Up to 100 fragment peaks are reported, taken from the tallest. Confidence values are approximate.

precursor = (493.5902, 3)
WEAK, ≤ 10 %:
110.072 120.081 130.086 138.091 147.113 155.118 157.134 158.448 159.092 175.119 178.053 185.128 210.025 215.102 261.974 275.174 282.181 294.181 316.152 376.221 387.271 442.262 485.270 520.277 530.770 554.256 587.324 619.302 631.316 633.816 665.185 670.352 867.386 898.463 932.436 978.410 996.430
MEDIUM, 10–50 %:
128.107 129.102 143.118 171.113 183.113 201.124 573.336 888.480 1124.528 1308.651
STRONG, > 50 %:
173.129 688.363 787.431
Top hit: AVALKEAM(+15.99)EPEFK [99%]
Mods: oxidation on M8
Mass error: +0.1 ppm
Share of listed intensity explained: 22%
Protein match: Serine hydroxymethyltransferase (glyA, Q8XA55)
Species: Escherichia coli
Measured neutral mass: 1477.749 Da
Residues whose order the peaks leave open: A1-V2, A3-L4, A7-E9, P10-E11
Interpreted peaks:
  120.081 imm. F
  129.102 y1-H2O
  130.086 y1-NH3
  143.118 a2
  147.113 y1
  171.113 b2
  294.181 y2
  520.277 y4
  554.256 y9-NH3^2+
  867.386 y7
  932.436 y8-CH4SO
  996.430 y8
  1124.528 y9
  1308.651 y11

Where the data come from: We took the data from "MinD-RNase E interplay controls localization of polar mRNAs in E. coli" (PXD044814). Sample species: Escherichia coli. Experimental condition: strain: chi1488 (minicell-producing); material: minicells (cell poles); extract: anti-GFP pull-down of MS2-GFP-bound RNA, on-bead tryptic digest. Peptides were generated by digestion with trypsin. The instrument used was Q Exactive Plus. Note that fragments of known charge are reported as if singly charged.